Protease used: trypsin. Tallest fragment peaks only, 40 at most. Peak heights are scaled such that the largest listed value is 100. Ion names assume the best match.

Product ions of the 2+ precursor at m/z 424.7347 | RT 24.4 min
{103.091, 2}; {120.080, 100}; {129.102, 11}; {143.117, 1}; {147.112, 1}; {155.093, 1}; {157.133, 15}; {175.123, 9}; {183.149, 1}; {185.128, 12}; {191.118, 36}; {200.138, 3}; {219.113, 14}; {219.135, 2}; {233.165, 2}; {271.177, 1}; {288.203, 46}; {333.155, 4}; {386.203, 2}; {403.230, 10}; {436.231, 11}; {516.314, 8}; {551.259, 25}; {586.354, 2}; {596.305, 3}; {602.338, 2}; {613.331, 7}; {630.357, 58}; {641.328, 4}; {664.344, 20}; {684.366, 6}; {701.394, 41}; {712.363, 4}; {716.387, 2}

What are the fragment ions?
- y(2) +IR, 288.20
- y(3) +D, 403.23
- y(4) +I, 516.31
- y(5) +N, 630.36
- y(6) +A, 701.39
- b(2) +FA, 219.11
- b(3) +N, 333.16
- y(2)-NH3, 271.18
- y(3)-NH3, 386.20
- y(5)-NH3, 613.33
- y(6)-NH3, 684.37
- a(2), 191.12
- immonium F, 120.08

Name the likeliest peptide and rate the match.
* FANIDIR - 0.99

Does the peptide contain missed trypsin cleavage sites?
None were missed.